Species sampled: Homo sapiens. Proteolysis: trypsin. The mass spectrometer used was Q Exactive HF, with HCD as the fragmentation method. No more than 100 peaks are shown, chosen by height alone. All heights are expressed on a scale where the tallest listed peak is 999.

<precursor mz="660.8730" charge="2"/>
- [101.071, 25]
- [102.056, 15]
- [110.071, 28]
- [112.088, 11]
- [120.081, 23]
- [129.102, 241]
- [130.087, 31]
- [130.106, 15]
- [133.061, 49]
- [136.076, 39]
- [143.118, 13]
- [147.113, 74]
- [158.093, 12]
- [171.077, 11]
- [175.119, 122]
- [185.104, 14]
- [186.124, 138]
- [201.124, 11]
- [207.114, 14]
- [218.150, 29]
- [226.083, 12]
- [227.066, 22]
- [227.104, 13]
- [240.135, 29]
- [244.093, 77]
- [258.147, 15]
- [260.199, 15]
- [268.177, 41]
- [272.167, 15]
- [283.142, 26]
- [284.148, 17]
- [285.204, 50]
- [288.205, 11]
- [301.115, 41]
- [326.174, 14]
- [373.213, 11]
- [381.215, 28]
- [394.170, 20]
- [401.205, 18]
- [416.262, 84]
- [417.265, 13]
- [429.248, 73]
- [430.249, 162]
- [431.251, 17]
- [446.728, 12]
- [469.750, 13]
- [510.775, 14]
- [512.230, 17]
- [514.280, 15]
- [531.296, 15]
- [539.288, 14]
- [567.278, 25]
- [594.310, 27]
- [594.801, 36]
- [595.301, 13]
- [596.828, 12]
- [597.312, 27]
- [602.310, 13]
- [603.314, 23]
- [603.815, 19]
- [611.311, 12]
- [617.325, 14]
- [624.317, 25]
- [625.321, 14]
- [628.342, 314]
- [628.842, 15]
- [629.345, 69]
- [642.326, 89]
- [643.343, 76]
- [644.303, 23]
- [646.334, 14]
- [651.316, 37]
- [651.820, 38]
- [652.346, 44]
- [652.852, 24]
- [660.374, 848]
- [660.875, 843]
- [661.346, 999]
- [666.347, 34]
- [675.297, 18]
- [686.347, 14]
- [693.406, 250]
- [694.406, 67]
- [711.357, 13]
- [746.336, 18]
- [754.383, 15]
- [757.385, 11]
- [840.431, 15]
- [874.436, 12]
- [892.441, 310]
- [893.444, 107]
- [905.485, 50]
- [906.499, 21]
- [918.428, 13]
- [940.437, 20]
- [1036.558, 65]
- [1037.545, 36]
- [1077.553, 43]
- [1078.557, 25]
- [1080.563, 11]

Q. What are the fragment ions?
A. 660.88 (prec^2) | 628.34 (y5) | 693.41 (b6) | 175.12 (y1) | 416.26 (y3) | 629.35 (y5+i) | 694.41 (b6+i) | 285.20 (b2) | 905.49 (b8) | 268.18 (b2-NH3) | 101.07 (immonium Q) | 326.17 (internal-PDL) | 417.27 (y3+i) | 611.31 (y5-NH3) | 158.09 (y1-NH3) | 596.83 (y10^2) | 112.09 (immonium R-NH3)

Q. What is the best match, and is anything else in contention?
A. KRPVPDPDLQR (almost certain)